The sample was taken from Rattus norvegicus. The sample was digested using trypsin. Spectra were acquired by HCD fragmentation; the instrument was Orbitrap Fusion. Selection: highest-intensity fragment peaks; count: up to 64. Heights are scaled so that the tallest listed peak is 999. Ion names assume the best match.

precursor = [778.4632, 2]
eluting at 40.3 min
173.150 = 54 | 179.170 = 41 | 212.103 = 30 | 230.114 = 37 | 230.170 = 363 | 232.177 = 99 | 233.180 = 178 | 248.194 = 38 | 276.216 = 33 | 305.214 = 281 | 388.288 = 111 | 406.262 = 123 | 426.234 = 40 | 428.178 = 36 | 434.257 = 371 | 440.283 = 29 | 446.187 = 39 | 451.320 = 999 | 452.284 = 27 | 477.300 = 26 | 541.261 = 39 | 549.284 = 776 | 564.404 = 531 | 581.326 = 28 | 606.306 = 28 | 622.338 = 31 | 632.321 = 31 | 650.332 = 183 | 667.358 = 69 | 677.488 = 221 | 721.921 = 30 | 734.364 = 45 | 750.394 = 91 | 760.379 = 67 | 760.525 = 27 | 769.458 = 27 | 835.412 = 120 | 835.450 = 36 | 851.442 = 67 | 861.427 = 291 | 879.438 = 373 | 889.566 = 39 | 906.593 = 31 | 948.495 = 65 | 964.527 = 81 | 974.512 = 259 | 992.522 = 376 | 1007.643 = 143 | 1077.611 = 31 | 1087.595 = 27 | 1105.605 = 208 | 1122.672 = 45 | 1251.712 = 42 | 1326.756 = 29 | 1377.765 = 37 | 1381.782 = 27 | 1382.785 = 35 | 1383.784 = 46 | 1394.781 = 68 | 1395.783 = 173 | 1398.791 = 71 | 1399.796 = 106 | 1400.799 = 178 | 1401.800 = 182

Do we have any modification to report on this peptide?
Yes. On the peptide: a TMTpro tag on the N-terminus and a TMTpro tag on K8.

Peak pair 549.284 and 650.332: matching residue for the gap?
The two peaks differ by 101.048; this matches threonine (T), residue mass 101.048.

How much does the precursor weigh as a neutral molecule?
That works out to 1554.912 Da: (m/z − 1.00728) × 2.

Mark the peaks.
y1 +K(tmtpro) = 451.320 | y2 +L = 564.404 | y3 +L = 677.488 | y5 +QT = 906.593 | y6 +T = 1007.643 | y7 +D = 1122.672 | b1 +(tmtpro)-E = 434.257 | b2 +D = 549.284 | b3 +T = 650.332 | b5 +QT = 879.438 | b6 +L = 992.522 | b7 +L = 1105.605 | y4-H2O = 760.525 | y5-NH3 = 889.566 | b3-H2O = 632.321 | b4-H2O = 760.379 | b5-H2O = 861.427 | b6-H2O = 974.512 | b7-H2O = 1087.595 | a1 = 406.262 | a3 = 622.338 | a5 = 851.442 | a6 = 964.527 | a7 = 1077.611 | parent-H2O++ = 769.458 | internal TQ-H2O = 212.103 | internal TQ = 230.114 | internal DTQT = 446.187 | intact tag = 305.214

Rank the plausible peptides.
(tmtpro)-EDTQTLLK(tmtpro)
Confidence in the match: 0.99
Other possibilities: none close

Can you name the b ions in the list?
b1, b2, b3, b5, b6 and b7.

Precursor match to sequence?
Calculation gives m/z 778.4630, hence an error of +0.3 ppm.